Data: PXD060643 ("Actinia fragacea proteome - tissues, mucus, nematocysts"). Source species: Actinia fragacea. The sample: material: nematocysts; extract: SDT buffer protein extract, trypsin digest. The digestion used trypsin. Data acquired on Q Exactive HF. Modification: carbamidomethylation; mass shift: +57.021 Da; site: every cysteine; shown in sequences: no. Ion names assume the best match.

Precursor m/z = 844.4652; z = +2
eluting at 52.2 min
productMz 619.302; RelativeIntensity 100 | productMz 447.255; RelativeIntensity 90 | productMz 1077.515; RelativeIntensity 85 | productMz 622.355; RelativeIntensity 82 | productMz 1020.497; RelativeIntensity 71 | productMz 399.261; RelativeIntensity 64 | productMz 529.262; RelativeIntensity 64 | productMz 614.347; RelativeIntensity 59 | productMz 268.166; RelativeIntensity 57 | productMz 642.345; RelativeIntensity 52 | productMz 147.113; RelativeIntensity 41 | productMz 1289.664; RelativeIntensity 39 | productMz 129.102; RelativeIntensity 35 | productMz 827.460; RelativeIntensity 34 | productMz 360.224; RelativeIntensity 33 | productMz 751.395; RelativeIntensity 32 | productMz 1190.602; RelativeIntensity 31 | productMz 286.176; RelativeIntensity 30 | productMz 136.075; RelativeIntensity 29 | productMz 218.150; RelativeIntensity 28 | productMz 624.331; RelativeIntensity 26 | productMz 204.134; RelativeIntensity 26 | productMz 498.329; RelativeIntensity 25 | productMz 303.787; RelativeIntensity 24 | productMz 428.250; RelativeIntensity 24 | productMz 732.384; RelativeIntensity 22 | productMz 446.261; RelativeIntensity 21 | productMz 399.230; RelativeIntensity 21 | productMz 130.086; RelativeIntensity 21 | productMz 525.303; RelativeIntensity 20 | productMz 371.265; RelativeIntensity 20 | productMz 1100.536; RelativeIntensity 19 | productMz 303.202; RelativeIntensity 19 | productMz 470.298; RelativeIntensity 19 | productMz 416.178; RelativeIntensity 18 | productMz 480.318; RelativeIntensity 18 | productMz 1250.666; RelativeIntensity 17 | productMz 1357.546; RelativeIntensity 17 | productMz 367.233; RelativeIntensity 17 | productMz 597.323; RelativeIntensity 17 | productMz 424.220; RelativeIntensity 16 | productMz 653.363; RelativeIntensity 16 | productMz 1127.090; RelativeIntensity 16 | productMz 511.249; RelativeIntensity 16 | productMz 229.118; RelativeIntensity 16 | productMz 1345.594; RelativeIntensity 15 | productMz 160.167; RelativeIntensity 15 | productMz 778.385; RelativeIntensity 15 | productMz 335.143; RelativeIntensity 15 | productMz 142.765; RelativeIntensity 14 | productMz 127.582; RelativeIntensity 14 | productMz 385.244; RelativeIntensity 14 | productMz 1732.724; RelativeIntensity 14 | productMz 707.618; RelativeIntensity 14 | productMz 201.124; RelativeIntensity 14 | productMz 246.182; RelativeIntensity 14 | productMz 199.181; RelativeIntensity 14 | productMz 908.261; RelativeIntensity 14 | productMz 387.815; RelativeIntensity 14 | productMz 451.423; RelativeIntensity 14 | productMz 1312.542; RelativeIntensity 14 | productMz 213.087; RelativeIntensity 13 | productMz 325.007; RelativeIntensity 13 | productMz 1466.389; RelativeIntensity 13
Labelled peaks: y1 147.113, y4 428.250, y5 525.303, y6 622.355, y7 751.395, y10 1020.497, y11 1077.515, y12 1190.602, y13 1289.664, b3 286.176, b4 399.261, b5 498.329, y1-H2O 129.102, y1-NH3 130.086, b3-H2O 268.166, b5-H2O 480.318, a4 371.265, int. VLGP 367.233
Top candidate: ATIIVLGPGDEPPPPSK (prob. 0.99)
Chemical formula: C77H126N18O24 | Calculated mass: 1686.9192 Da | Error: -2.0 ppm | Intensity explained: 39% | Bond coverage: 10 of 16 | From protein: Myoferlin-like (LOC116304566, A0A6P8ISL3) | Protein positions: 325-341 | Neutral mass: 1686.916 Da | Stretches of unproven order: A1-I3, P8-D10, P14-S16